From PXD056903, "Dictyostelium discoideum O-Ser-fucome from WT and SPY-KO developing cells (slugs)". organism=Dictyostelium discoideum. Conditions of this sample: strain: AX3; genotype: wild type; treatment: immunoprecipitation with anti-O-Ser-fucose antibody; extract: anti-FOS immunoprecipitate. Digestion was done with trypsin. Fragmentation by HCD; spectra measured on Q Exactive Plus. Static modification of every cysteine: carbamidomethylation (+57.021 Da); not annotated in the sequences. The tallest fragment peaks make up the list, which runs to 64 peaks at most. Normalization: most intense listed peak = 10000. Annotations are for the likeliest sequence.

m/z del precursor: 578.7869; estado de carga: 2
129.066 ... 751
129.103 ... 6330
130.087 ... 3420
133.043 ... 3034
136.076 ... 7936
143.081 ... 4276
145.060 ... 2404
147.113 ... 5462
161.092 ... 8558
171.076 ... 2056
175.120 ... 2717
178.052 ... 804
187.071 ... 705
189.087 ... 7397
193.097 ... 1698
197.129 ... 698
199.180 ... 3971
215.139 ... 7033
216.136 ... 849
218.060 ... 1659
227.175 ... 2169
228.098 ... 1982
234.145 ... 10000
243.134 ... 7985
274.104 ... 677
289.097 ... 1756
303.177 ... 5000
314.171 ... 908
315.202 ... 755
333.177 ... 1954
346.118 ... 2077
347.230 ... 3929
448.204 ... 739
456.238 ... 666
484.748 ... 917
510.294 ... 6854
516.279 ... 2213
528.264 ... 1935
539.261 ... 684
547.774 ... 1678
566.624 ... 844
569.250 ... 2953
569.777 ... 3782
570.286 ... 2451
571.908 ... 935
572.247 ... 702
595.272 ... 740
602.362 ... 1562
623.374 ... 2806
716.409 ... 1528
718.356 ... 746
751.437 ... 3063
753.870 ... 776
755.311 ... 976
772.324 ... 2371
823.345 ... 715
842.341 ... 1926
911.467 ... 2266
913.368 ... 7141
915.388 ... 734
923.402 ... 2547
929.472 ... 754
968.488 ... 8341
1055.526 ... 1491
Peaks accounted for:
y1	147.113
y2	234.145
y3	347.230
y4	510.294
y5	623.374
y6	751.437
y7	911.467
y7++	456.238
y8	968.488
y8++	484.748
y9	1055.526
y9++	528.264
b2	189.087
y1-H2O	129.103
y1-NH3	130.087
y2-H2O	216.136
b2-H2O	171.076
b3-H2O	228.098
a2	161.092
parent-H2O++	569.777
int SG	145.060
int GC	218.060
int CQ	289.097
int GCQ	346.118
immonium C(cam)	133.043
immonium Y	136.076
Sequence: TSGCQIYLSK
Confidence: 99%
Elemental formula: C49H81N13O17S
Error: -0.1 ppm
Explained intensity: 56%
Cleavages seen: 9 of 9
From protein: Adenylyl cyclase-associated protein (cap, P54654)
Position in protein: 401-410
Species: Dictyostelium discoideum
Precursor neutral mass: 1155.559 Da
Order not fixed by the main ion series: none